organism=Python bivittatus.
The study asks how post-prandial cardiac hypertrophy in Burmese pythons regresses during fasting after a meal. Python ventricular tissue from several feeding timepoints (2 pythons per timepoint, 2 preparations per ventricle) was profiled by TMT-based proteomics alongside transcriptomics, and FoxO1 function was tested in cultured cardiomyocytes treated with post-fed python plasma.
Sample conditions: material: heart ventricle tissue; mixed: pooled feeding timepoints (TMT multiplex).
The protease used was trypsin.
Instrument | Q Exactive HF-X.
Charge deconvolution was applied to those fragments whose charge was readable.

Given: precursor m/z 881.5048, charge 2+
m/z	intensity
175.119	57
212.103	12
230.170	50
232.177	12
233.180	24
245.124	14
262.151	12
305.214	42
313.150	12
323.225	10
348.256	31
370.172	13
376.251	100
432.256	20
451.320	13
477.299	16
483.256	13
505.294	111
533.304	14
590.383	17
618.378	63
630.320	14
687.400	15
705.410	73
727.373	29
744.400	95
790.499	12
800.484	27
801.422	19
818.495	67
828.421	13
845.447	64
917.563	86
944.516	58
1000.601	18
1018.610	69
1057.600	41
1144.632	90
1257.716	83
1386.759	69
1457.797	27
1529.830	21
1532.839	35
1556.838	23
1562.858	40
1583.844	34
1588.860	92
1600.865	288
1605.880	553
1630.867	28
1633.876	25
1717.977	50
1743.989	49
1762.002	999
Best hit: [+304.2071]-AELSLVTPNTGISR
How sure: 0.99
Mods: a TMTpro tag on the N-terminus | Calculated monoisotopic mass: 1760.9957 Da | Intensity explained: 64% | Backbone bonds with an ion: 11 of 13 | From protein: Fructose-2,6-bisphosphatase TIGAR isoform X1 (TIGAR, A0A9F5JAR9) | Organism: Python bivittatus | Neutral mass: 1760.995 Da
Ions assigned: 1762.002 = prec | 505.294 = b2 | 376.251 = b1 | 744.400 = y7 | 1144.632 = y11 | 917.563 = b6 | 1257.716 = y12 | 705.410 = b4 | 1018.610 = b7 | 1386.759 = y13 | 818.495 = b5 | 845.447 = y8 | 618.378 = b3 | 944.516 = y9 | 175.119 = y1 | 305.214 = cleaved tag | 1057.600 = y10 | 348.256 = a1 | 727.373 = y7-NH3 | 800.484 = b5-H2O | 432.256 = y4 | 1000.601 = b7-H2O | 590.383 = a3 | 477.299 = a2 | 687.400 = b4-H2O | 245.124 = y2-NH3 | 533.304 = y5 | 630.320 = y6-NH3 | 483.256 = internal PNTGI | 828.421 = y8-NH3 | 370.172 = internal PNTG | 313.150 = internal TPN | 790.499 = a5 | 262.151 = y2